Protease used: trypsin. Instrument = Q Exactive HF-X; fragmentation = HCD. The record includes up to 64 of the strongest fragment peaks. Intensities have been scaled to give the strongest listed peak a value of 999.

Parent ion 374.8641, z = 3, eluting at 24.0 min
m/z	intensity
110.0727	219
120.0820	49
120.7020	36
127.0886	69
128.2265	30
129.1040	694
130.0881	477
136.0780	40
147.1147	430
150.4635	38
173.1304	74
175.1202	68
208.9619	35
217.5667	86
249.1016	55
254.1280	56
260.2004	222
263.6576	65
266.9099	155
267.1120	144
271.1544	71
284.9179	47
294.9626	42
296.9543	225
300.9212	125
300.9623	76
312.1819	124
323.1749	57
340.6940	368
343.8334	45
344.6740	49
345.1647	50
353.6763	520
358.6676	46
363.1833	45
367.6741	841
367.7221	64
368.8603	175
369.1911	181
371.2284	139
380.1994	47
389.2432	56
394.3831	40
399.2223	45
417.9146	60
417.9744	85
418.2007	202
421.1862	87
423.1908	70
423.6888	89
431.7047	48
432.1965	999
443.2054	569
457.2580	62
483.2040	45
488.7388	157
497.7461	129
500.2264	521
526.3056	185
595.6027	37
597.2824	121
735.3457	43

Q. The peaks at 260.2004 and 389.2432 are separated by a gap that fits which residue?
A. A residue mass of 129.0426, that of glutamate (E), matches the observed gap of 129.0428.

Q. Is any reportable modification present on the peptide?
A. No modifications to list.

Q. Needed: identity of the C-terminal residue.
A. K, that is, lysine.

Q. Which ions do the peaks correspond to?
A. [(147.1147, "y1+"), (260.2004, "y2+"), (389.2432, "y3+"), (526.3056, "y4+"), (263.6576, "y4++"), (312.1819, "y5++"), (340.6940, "y6++"), (271.1544, "b2+"), (443.2054, "b4+"), (500.2264, "b5+"), (597.2824, "b6+"), (367.6741, "b7++"), (432.1965, "b8++"), (488.7388, "b9++"), (129.1040, "y1-H2O+"), (130.0881, "y1-NH3+"), (254.1280, "b2-NH3+"), (483.2040, "b5-NH3+"), (358.6676, "b7-H2O++"), (423.1908, "b8-H2O++"), (368.8603, "precursor-H2O+++"), (369.1911, "precursor-NH3+++"), (249.1016, "int(HE-H2O)"), (267.1120, "int(HE)"), (380.1994, "int(HEI)"), (421.1862, "int(GPHE)"), (110.0727, "imm(H)")]

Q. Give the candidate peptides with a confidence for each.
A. NRGDGPHEIK
Match confidence: firm, 99%

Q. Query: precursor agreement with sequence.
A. With a calculated m/z of 374.8599, the error comes to +11.3 ppm.

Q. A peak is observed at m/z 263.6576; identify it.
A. The ion observed at m/z 263.6576 is y4++. It represents the last 4 residues (HEIK), charge 2+.